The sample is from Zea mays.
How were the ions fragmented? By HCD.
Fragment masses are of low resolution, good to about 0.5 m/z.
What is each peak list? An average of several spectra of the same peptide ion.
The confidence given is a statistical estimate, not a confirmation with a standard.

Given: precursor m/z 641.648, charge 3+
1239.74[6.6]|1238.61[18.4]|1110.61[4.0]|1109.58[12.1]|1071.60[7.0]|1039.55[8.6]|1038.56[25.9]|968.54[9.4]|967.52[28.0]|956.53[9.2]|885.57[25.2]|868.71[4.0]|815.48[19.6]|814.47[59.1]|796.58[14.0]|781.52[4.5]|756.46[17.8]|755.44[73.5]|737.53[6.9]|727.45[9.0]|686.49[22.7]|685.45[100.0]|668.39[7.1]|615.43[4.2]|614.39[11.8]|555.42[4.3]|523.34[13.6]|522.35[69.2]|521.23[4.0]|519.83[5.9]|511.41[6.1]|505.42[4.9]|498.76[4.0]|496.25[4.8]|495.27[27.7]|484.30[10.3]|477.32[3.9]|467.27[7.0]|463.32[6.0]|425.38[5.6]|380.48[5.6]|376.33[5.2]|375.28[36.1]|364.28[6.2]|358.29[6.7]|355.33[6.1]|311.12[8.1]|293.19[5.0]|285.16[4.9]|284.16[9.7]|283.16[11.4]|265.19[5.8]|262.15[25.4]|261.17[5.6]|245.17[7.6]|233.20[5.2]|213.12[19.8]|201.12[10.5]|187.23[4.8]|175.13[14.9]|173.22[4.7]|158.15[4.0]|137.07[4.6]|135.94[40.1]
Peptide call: DELHFLPDAAEYFLSR (99%)
Mods: none; Intensity explained: 80%; Order not shown by the fragments: D1-H4, F5-L6
Peak identities: 175.13 y1, 262.15 y2, 375.28 y3, 522.35 y4, 685.45 y5, 814.47 y6, 885.57 y7, 956.53 y8, 1071.60 y9, 495.27 b4, 755.44 b6, 967.52 b8, 484.30 b8++, 1038.56 b9, 519.83 b9++, 1109.58 b10, 555.42 b10++, 1238.61 b11, 158.15 y1-NH3, 505.42 y4-NH3, 668.39 y5-NH3, 477.32 b4-H2O, 467.27 a4, 614.39 a5, 727.45 a6, 135.94 Y immonium, 376.33 y3 iso1, 496.25 b4 iso1, 523.34 y4 iso1, 686.49 y5 iso1, 756.46 b6 iso1, 815.48 y6 iso1, 968.54 b8 iso1, 1039.55 b9 iso1, 1110.61 b10 iso1, 1239.74 b11 iso1